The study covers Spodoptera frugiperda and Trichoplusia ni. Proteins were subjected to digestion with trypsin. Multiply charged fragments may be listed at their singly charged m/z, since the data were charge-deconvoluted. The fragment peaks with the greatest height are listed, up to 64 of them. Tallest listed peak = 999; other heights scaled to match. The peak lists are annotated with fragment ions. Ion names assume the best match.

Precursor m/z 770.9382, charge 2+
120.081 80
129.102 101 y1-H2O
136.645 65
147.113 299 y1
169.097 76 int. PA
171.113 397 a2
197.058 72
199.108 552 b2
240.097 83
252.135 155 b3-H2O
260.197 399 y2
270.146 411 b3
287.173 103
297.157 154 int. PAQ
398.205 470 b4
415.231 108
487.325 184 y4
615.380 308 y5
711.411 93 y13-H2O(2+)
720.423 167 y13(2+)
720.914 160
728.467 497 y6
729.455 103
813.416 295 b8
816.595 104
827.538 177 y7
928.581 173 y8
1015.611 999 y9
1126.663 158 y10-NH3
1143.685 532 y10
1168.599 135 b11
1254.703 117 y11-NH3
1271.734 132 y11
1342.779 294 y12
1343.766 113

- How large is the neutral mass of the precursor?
  Evaluating 2 × (m/z − 1.00728) gives 1539.862 Da.

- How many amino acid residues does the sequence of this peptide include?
  A total of 14 residues.

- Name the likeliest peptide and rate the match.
  TPAQQSTVLQNLIK
Conf.: 99%

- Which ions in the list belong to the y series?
  y1, y2, y4, y5, y6, y7, y8, y9, y10, y11, y12 and y13.

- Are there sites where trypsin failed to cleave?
  The peptide contains none.

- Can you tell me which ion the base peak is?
  That peak, m/z 1015.611, is y9: the last 9 residues (STVLQNLIK), charge 1+.